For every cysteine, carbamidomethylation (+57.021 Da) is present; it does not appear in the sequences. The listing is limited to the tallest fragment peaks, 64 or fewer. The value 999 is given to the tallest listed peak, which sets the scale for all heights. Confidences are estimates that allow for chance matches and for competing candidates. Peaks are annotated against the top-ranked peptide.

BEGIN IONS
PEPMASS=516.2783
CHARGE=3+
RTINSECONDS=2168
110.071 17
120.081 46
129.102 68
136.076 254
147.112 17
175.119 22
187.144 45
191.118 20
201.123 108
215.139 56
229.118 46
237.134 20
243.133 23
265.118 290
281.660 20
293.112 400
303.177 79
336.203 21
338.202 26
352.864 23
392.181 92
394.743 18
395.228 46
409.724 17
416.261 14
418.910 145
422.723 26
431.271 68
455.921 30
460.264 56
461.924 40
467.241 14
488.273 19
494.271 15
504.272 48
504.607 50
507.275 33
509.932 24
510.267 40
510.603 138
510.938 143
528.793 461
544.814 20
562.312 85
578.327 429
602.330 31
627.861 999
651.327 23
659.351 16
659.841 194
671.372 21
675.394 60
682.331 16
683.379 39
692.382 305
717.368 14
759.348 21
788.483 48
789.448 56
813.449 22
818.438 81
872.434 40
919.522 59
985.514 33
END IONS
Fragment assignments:
110.071,immonium H
136.076,immonium Y
175.119,y1
201.123,internal EV-28
229.118,internal EV
237.134,internal VH
265.118,a2
281.660,y5^2
293.112,b2
303.177,y3
336.203,internal VVH
338.202,y6^2
392.181,b3
394.743,y7^2
418.910,y11^3
431.271,y4
460.264,y8^2
461.924,y12^3
467.241,internal VVHM
510.603,precursor-17^3
510.938,precursor-17^3 M+1
528.793,y9^2
562.312,y5
578.327,y10^2
627.861,y11^2
675.394,y6
683.379,y12-18^2
692.382,y12^2
759.348,b6
788.483,y7
872.434,b7
919.522,y8
985.514,b8
Rank 1: YEVVHMLLMKGAR
How sure: 99%
Modified residues: none; Chemical formula: C69H115N19O17S2; Cleavages seen: 11 of 12; Observed mass: 1545.813 Da; Residues whose order the peaks leave open: G11-A12

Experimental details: Recorded for this sample: run type: standard. Fragmentation was done with HCD. The sample consists of synthetic peptides.